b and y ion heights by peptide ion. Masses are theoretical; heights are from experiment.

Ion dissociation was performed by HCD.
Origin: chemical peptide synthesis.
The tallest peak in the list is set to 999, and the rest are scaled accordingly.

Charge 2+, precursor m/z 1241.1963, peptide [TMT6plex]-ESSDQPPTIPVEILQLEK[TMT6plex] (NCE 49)
359.213 330 b1
376.276 190 y1
446.245 160 b2
533.277 130 b3
618.402 70 y3
648.304 999 b4
746.461 40 y4
776.362 330 b5
859.545 30 y5
873.415 70 b6
1071.516 30 b8

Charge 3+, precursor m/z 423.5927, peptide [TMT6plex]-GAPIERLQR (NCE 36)
175.119 410 y1
286.685 140 y4++
287.192 100 b1
303.178 80 y2
351.206 20 y5++
358.229 999 b2
416.262 170 y3
427.258 140 b6++
455.282 40 b3
456.275 110 y7++
483.800 30 b7++
491.793 40 y8++
547.830 100 b8++
568.366 140 b4
697.408 60 b5
911.542 20 y7

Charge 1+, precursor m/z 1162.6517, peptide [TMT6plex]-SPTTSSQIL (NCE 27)
317.202 330 b1
515.303 180 b3
616.350 230 b4
648.356 10 y6
703.382 270 b5
790.414 270 b6
846.457 450 y8
918.473 789 b7
1031.557 999 b8

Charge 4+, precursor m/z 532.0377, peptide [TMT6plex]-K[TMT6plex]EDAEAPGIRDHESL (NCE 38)
110.071 240 immonium H
132.102 200 y1
219.134 240 y2
294.218 60 b1++
358.739 50 b2++
416.252 509 b3++
451.771 220 b4++
509.296 80 b10+++
516.292 679 b5++
547.638 729 b11+++
551.811 420 b6++
593.325 999 b12+++
628.848 100 b8++
636.339 290 b13+++
665.350 70 b14+++
926.469 20 y8
1023.522 40 y9

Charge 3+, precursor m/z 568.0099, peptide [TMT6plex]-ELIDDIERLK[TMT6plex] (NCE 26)
323.234 110 y3++
359.213 30 b1
376.276 90 y1
387.755 10 y4++
444.297 999 y5++
472.297 20 b2
489.360 60 y2
501.811 669 y6++
559.324 10 y7++
585.381 20 b3
607.335 80 b8++
615.866 20 y8++
663.877 50 b9++
672.408 80 y9++
700.408 300 b4
815.435 509 b5
928.519 30 b6
1057.562 40 b7

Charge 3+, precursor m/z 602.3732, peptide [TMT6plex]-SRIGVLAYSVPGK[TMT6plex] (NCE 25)
265.679 549 y3++
315.213 40 y4++
376.276 30 y1
428.284 10 b6++
433.297 50 y2
463.803 40 b7++
530.350 819 y3
545.335 140 b8++
588.851 280 b9++
638.385 999 b10++
686.911 40 b11++
716.450 50 y5
879.514 20 y6
926.598 20 b7
1089.662 10 b8
1176.694 30 b9
1275.762 100 b10

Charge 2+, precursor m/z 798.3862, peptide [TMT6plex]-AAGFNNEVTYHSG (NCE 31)
163.071 10 y2
300.130 999 y3
301.207 160 b1
372.244 120 b2
429.266 110 b3
463.194 180 y4
564.241 180 y5
576.334 120 b4
663.310 30 y6
690.377 130 b5
717.354 40 b11++
760.870 10 b12++
804.420 110 b6
933.463 260 b7
1032.531 150 b8
1133.579 140 b9
1296.642 60 b10

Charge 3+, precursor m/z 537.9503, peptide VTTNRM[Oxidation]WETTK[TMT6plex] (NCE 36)
201.123 260 b2
239.165 30 y2++
376.276 609 y1
453.219 20 b7++
477.323 619 y2
572.315 90 b5
578.371 999 y3
598.818 30 y7++
655.840 130 y8++
706.364 529 y9++
719.350 80 b6
756.888 330 y10++
893.493 80 y5
905.430 80 b7
1034.472 30 b8

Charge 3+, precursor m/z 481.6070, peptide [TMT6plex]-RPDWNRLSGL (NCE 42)
132.102 240 y1
189.123 200 y2
193.639 130 b1++
276.155 40 y3
299.679 999 b3++
386.271 50 b1
392.719 70 b4++
449.740 140 b5++
483.324 30 b2
545.341 150 y5
598.351 50 b3
659.383 130 y6
845.463 220 y7
898.473 60 b5
960.490 40 y8
1057.542 70 y9

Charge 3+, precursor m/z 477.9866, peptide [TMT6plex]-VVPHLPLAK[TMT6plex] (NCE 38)
329.239 270 b1
331.713 420 b4++
376.276 170 y1
388.255 20 b5++
428.307 999 b2
447.313 480 y2
525.360 170 b3
560.397 190 y3
657.450 450 y4
662.419 190 b4
770.534 10 y5
775.503 20 b5

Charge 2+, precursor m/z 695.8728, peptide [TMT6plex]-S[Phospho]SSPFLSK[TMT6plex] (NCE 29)
376.276 969 y1
397.169 390 b1
410.760 110 y5++
463.308 559 y2
484.201 80 b2
571.233 240 b3
576.392 300 y3
723.460 110 y4
815.354 90 b5
820.513 999 y5
907.545 230 y6
928.438 80 b6
994.577 400 y7

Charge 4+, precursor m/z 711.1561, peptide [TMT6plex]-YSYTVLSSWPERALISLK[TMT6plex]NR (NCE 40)
175.119 563 y1
393.234 307 b1
423.772 77 y5++
433.952 128 y9+++
480.266 410 b2
509.317 128 y11+++
536.856 77 y7++
571.344 77 y12+++
572.374 230 y8++
600.354 77 y13+++
643.329 461 b3
667.060 102 y15+++
744.377 999 b4
763.472 256 y11++
843.445 794 b5
846.536 128 y5
889.835 154 b19+++
900.028 230 y13++
943.544 512 y14++
956.529 282 b6
1000.086 512 y15++
1043.561 77 b7
1049.620 282 y16++
1100.144 230 y17++
1130.593 102 b8
1143.741 128 y8
1181.676 102 y18++
1225.192 205 y19++